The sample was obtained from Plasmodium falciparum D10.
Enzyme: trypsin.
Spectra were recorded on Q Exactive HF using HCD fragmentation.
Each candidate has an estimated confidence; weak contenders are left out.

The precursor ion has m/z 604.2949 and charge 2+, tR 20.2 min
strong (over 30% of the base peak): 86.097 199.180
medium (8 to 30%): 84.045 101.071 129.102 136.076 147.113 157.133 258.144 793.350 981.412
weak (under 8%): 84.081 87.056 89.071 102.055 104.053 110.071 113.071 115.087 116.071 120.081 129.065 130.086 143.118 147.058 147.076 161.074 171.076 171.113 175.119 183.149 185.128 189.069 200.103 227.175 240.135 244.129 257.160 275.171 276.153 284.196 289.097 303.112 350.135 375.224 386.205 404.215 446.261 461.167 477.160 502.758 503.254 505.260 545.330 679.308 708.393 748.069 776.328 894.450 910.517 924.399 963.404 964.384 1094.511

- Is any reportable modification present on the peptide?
  Affirmative: propionamide on C6.

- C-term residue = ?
  Lysine, symbol K.

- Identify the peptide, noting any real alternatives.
  - LIGMNC(+71.04)TEQK - 0.90

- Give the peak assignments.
  y1 = 147.113 | y2 = 275.171 | y3 = 404.215 | y4 = 505.260 | y5 = 679.308 | y6 = 793.350 | y7 = 924.399 | y8 = 981.412 | b2 = 227.175 | b3 = 284.196 | y1-18 = 129.102 | y1-17 = 130.086 | y2-18 = 257.160 | y2-17 = 258.144 | y3-18 = 386.205 | y6-17 = 776.328 | y8-18 = 963.404 | y8-17 = 964.384 | a2 = 199.180 | int(IG-28) = 143.118 | int(GM-28) = 161.074 | int(IG) = 171.113 | int(GM) = 189.069 | int(NC(+71.04)) = 289.097 | int(GMN) = 303.112 | int(GMNC(+71.04)) = 477.160 | E-18 immonium = 84.045 | K-17 immonium = 84.081 | L/I immonium = 86.097 | N immonium = 87.056 | Q immonium = 101.071 | E immonium = 102.055 | M immonium = 104.053